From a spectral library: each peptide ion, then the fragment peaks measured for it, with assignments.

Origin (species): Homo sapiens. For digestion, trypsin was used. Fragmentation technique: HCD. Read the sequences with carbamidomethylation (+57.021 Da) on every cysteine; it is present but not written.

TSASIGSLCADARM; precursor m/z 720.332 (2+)
101.071 3
102.055 7
108.937 6
110.071 7
120.081 7
129.102 26
130.086 5
136.076 13
143.081 3
147.113 9
157.097 3
159.076 5 internal-SA
161.092 6 a2
171.076 18 b2-H2O
173.128 9 internal-SI-CO
187.144 6
189.086 15 b2
201.123 6 internal-SI
215.139 7
226.155 3
228.098 4
230.150 3
240.134 4 internal-SIG-H2O
242.113 17 b3-H2O
244.165 21
258.145 5 internal-SIG
260.124 8 b3
284.124 3
302.134 3
311.135 4
329.145 34 b4-H2O
341.181 3
347.156 15 b4
353.182 3
377.196 25 y3
404.212 3
414.235 6
424.219 8
432.245 4
442.228 6 b5-H2O
492.224 5 y4
555.798 7
563.251 6
666.341 3
699.369 3 b8-H2O
711.357 5
723.289 23 y6
763.394 3
829.408 3
831.370 3
836.371 12 y7
849.382 5
867.437 7
923.403 19 y8
957.469 3
962.424 6 y9-H2O
980.427 100 y9
1093.513 20 y10
1104.526 3
1180.543 19 y11
1181.531 5
1196.591 10
1251.589 8 y12
1252.560 3
Probability: 99%

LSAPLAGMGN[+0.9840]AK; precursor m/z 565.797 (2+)
101.071 10
102.055 12
104.053 17 imm(M)
110.071 67
120.081 33
129.102 72 y1-H2O
130.086 28 y1-NH3
131.081 22 internal-SA-CO
136.076 66
141.102 15 internal-AP-CO
147.113 47 y1
159.077 9 internal-SA
159.092 13
169.097 17 internal-AP
173.091 9
173.128 28 a2
175.090 23
183.113 97 b2-H2O
183.149 47 internal-PL-CO
200.139 8 y2-H2O
201.123 35 b2
203.084 14
204.135 13
209.128 9
211.144 29 internal-PL
215.139 9
216.097 21
218.150 42 y2
240.134 9
254.150 38 b3-H2O
260.197 7
282.181 21 internal-APL
284.162 14
306.145 14
310.176 9
312.155 7
351.201 11 b4-H2O
390.198 11 y4
430.221 84 y9 2+
454.229 7
465.739 13 y10 2+
513.268 7
521.239 9 y5
544.236 7
578.260 56 y6
615.313 9
630.318 8
642.100 7
642.281 23
649.297 93 y7
650.289 13
663.858 10
670.309 8
713.427 30
714.373 9
762.382 53 y8
816.461 9
854.451 9
859.432 100 y9
929.490 15
930.471 24 y10
952.468 9
1017.505 26 y11
1018.495 8
Probability: 99%

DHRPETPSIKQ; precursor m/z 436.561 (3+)
101.071 7 imm(Q)
102.055 4 imm(E)
110.072 11 imm(H)
120.081 48
129.102 100
130.050 33 y1-NH3
130.086 6
136.076 4
147.076 52 y1
147.113 8
155.081 3
173.128 7
177.102 4
185.092 4 internal-PS
195.113 4
205.098 7 b3 2+
225.098 3 a2
226.155 3
236.067 3
242.185 6 internal-IK
253.092 11 b2
275.170 9 y2
280.165 3
286.673 11 y5 2+
318.148 7 b5 2+
354.674 7
359.667 6 b6-H2O 2+
368.672 12 b6 2+
395.186 3
398.216 4 y10 3+
409.192 7 b3
424.882 5
426.269 4 internal-PSIK
430.559 7 parent-H2O 3+
430.887 12 parent-NH3 3+
451.708 12 b8-H2O 2+
460.713 15 b8 2+
475.286 4 y4
487.241 5
488.259 6
503.251 4
508.251 4 b9-H2O 2+
516.769 17
520.260 3 internal-HRPE
523.793 6
528.293 4 y9 2+
532.792 3
543.793 4
552.307 15
571.807 3
572.329 11
572.799 4
580.817 63
635.292 5 b5
718.324 7 b6-H2O
736.335 6 b6
787.379 4
890.489 5
902.407 8 b8-H2O
903.398 3 b8-NH3
918.472 4
920.418 9 b8
1005.508 9 a9
1033.508 6 b9
Probability: 99%

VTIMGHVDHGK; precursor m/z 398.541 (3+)
101.071 12
102.055 23
104.053 9 imm(M)
105.066 12
110.071 56 imm(H)
119.049 9
120.081 52
128.107 30
129.066 13
129.102 81 y1-H2O
130.086 23 y1-NH3
136.076 84
138.091 8
147.113 29 y1
169.133 24
173.128 75 a2
186.124 10 y2-H2O
187.108 8 y2-NH3
187.144 100 internal-TI-CO
195.088 12 internal-GH
197.128 12 internal-TI-H2O
201.123 29 b2
204.134 20 y2
215.138 29 internal-TI
216.098 9
217.137 25 internal-IM-CO
233.163 13
240.097 13
245.131 8 internal-IM
253.093 8 internal-DH
256.176 7
262.140 7
272.135 10
327.250 11
341.192 31 y3
346.677 20 y6 2+
355.245 64
366.182 9 y7-H2O 2+
375.187 31 y7 2+
384.763 31
409.182 9 internal-GHVD
430.255 12
431.702 12 y8-H2O 2+
440.708 66 y8 2+
456.216 23 y4
478.759 9
487.765 32
490.312 8
496.724 10
497.249 30 y9 2+
518.309 26
536.245 8
537.288 10
538.257 15 y5-NH3
540.225 8
547.773 28 y10 2+
555.286 21 y5
674.387 12
692.342 10 y6
717.301 12
731.354 8 y7-H2O
749.367 53 y7
862.397 8 y8-H2O
880.405 59 y8
Probability: 99%

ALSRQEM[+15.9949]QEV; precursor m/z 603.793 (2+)
101.071 21 imm(Q)
102.055 24 imm(E)
110.071 22
118.086 20 y1
120.081 8
129.066 12
129.102 60
130.086 12
136.076 16
147.076 12
147.112 25
152.056 18
157.133 100 a2
183.112 14
185.128 44 b2
187.071 9
187.107 11
210.025 8
211.009 9
229.117 47 y2-H2O
240.097 8 internal-QE-H2O
241.081 13
258.108 14 internal-QE
276.102 10 internal-M[+15.9949]Q
310.176 10
357.177 17 y3-H2O
384.703 13
393.217 13
405.144 9 internal-QEM[+15.9949]
416.210 9
416.700 22 b7 2+
425.215 28
428.261 15 b4
448.732 12
471.725 11 b8-H2O 2+
480.731 14 b8 2+
482.740 11
504.740 9
510.247 7
513.251 20
513.746 9
520.314 10
545.253 15 b9 2+
556.321 10 b5
563.277 9
594.774 8
648.275 15
657.368 11 a6
665.298 9
685.362 55 b6
768.400 13 b7-CH4SO
776.336 17
782.304 8
832.396 64 b7
888.344 7
896.455 13 b8-CH4SO
905.376 18
932.462 17 a8
958.459 11 y8-CH4SO
960.453 31 b8
964.465 15
1005.421 9 y8-NH3
1022.457 14 y8
1089.497 11 b9
Probability: 99%